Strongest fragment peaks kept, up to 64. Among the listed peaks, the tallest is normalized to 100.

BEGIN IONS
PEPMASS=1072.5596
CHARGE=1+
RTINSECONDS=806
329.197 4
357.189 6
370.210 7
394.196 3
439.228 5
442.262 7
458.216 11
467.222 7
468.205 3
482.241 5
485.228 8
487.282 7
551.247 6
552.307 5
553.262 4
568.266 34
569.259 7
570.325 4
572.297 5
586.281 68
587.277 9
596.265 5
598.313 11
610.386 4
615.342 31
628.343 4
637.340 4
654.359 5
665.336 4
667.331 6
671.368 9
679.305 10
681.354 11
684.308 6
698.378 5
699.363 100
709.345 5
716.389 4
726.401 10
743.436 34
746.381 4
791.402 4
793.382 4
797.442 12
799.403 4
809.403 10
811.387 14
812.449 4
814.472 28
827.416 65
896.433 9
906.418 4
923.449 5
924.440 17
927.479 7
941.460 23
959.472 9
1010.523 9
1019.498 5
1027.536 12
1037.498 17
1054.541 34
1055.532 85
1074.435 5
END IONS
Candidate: EEAKQIQNL
Probability: 0.99
Next best: none in contention
Calculated mass: 1071.5560 Da
Mass error: -3.5 ppm
Share of listed intensity explained: 72%
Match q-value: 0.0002
Protein: cAMP-dependent protein kinase type I-alpha regulatory subunit (PRKAR1A, P10644)
Species: Homo sapiens
Observed mass: 1071.552 Da
What each peak is:
370.21: internal QIQ
458.22: b4
487.28: y4
568.27: b5-18
569.26: b5-17
586.28: b5
587.28: b5 13C
598.31: y5-17
615.34: y5
671.37: a6
681.35: b6-18
699.36: b6
726.40: y6-17
743.44: y6
797.44: y7-17
809.40: b7-18
814.47: y7
827.42: b7
923.45: b8-18
924.44: b8-17
941.46: b8
1054.54: p-18
1055.53: p-17

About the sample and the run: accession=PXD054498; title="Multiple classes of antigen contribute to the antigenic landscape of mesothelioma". Species sampled: Homo sapiens. Sample details: material: pleural effusion cells; clinical group: epithelioid malignant pleural mesothelioma; extract: HLA class I peptides (W6/32 immunoprecipitation). The workflow contained no protease digestion step. Acquisition instrument: Bruker Daltonics timsTOF series.